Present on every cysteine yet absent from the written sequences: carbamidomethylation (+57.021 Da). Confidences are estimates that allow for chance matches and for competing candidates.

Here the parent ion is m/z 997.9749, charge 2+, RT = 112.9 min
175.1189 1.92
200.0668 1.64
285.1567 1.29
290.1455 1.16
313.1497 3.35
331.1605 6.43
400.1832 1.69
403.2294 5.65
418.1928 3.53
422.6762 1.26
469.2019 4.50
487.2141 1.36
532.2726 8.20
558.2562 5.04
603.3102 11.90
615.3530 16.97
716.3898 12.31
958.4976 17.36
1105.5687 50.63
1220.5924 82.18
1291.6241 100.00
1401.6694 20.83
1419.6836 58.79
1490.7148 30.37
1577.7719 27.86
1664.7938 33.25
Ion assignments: y1 +R = 175.1189, y2 +D = 290.1455, y3 +L = 403.2294, y4 +E = 532.2726, y5 +A = 603.3102, y6 +L = 716.3898, y8 +NQ = 958.4976, y9 +F = 1105.5687, y10 +D = 1220.5924, y11 +A = 1291.6241, y12 +Q = 1419.6836, y13 +A = 1490.7148, y14 +S = 1577.7719, y15 +S = 1664.7938, b3 +[+43.0058]-SSL = 331.1605, b4 +S = 418.1928, y12-18 = 1401.6694, b2-18 = 200.0668, b3-18 = 313.1497, b4-18 = 400.1832, b5-18 = 487.2141, b6-18 = 558.2562
Best hit: [+43.0058]-SSLSSAQADFNQLAELDR
How sure: 0.85
Also possible: none
Molecular formula: C82H131N25O33
Error: +0.6 ppm
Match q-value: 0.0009
Protein's organism: Homo sapiens
Precursor neutral mass: 1993.935 Da
Residues the ladder does not order: S1-L3, N11-Q12

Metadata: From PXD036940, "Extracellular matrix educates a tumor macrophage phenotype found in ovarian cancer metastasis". Origin (species): Homo sapiens. Experimental condition: clinical group: ovarian cancer metastasis; extract: ECM enrichment, urea solubilization, trypsin digest. The peptides result from digestion with trypsin. Source instrument: Q Exactive.